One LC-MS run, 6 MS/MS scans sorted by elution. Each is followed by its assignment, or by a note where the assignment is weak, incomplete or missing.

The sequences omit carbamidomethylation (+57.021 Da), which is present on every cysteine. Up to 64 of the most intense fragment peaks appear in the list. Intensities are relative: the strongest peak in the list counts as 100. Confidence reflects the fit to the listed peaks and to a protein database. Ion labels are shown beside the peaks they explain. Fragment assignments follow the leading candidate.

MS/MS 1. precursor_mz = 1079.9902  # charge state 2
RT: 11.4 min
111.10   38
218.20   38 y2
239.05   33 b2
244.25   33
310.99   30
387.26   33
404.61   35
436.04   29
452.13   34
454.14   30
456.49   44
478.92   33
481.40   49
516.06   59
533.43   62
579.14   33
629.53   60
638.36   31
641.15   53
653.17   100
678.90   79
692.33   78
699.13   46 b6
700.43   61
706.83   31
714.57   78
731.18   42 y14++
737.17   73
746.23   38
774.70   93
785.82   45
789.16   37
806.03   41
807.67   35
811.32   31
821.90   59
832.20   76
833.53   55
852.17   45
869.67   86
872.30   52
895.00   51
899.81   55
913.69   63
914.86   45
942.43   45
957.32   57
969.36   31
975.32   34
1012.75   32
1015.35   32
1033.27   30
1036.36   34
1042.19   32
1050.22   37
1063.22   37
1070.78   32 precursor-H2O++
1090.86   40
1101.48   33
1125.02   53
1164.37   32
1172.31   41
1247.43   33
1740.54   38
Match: HTETTETNADNETVTEPAAK (60%); else something unlisted (40%)

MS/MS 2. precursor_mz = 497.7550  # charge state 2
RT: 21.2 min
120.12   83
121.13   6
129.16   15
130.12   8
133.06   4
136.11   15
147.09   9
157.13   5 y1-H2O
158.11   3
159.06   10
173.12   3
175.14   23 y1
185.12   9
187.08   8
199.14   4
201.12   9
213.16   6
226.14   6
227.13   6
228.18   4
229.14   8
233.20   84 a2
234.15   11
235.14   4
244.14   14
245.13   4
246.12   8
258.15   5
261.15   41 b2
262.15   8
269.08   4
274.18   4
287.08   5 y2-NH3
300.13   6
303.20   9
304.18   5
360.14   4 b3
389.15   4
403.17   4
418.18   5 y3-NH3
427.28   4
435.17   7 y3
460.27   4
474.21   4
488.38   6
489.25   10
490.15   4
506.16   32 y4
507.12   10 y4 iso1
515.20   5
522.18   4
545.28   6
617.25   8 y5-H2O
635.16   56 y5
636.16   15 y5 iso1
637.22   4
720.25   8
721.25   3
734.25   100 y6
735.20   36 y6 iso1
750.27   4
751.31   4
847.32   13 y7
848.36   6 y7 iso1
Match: FLVEAMER (99%)
Mods: none
Error: +0.1 ppm

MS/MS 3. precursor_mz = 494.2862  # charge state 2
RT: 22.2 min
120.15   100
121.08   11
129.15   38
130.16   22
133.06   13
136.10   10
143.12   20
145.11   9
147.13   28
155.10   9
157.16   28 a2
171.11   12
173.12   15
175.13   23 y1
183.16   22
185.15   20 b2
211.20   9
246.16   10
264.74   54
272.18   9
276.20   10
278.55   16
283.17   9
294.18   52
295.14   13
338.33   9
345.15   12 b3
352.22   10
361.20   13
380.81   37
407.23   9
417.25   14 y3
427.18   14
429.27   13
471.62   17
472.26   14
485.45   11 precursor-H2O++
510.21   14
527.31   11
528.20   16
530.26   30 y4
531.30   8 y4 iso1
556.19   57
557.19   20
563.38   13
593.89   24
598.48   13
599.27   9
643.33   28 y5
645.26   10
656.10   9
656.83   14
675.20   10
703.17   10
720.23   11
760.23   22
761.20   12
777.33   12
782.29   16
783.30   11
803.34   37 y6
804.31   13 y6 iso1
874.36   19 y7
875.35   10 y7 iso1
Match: LACLLLER (90%)
Mods: only the fixed ones
Error: -0.4 ppm

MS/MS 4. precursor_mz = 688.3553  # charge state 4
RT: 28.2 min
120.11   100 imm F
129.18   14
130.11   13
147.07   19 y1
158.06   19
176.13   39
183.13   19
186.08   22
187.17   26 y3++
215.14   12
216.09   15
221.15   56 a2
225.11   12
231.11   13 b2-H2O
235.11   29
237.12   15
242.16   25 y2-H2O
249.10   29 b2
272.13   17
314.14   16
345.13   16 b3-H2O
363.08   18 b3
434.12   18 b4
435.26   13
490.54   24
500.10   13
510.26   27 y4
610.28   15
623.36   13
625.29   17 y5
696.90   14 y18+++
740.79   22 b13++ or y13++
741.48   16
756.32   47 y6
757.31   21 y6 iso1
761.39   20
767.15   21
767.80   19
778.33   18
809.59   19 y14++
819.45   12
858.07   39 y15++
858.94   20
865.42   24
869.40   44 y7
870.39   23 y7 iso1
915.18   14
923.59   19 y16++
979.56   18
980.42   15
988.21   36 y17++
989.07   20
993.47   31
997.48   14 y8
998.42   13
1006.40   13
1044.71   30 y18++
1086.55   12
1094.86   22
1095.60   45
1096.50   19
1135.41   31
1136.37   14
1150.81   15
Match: FTNAQTLEMPHPISSVQIMDHLIK (99%)
Mods: none
Error: -0.4 ppm

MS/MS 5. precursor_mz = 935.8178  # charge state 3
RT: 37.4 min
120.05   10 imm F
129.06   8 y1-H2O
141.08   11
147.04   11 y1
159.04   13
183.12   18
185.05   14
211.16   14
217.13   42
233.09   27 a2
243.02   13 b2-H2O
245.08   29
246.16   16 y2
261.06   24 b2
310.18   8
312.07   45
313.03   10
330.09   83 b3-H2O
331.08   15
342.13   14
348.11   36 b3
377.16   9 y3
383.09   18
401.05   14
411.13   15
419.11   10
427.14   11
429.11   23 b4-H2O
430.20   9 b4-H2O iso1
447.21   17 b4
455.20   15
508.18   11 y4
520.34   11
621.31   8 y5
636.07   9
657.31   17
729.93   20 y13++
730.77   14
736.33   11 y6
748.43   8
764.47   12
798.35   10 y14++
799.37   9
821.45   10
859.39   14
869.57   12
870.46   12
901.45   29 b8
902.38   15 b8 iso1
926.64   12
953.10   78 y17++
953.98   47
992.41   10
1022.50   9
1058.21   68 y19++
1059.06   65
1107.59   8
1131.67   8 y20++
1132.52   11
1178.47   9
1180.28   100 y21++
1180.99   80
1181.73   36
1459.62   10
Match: EMSVPFPLPLVHPPAQITDDIMMVK (99%)
Mods: none
Error: +0.0 ppm

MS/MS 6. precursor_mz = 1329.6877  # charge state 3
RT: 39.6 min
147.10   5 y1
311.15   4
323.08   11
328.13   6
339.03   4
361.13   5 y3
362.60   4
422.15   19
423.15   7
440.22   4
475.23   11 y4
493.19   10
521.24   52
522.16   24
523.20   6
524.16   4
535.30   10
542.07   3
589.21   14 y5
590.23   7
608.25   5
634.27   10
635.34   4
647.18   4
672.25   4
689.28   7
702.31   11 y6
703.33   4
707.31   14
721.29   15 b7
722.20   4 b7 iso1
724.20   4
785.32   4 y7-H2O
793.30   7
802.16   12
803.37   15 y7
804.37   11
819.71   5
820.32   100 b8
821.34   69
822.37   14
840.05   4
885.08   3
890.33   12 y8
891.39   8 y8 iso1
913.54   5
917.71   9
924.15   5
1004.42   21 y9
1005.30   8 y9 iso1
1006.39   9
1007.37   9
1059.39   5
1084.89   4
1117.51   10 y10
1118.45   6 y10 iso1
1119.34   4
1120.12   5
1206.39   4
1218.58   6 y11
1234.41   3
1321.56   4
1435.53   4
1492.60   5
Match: SVLPPQVVPPPPPFEEDLDETLVGDTTLNSTLNNTLK (90%)
Mods: none
Error: +0.0 ppm

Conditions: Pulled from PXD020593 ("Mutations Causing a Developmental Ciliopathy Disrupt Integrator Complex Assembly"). The study covers Drosophila melanogaster and Homo sapiens. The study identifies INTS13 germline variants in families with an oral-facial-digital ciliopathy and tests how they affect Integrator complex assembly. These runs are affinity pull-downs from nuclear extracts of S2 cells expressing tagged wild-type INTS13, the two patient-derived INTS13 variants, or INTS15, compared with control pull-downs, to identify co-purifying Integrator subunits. Digest: trypsin. Data acquired on Orbitrap Fusion. The fragment scans are low resolution (about ±0.5 m/z).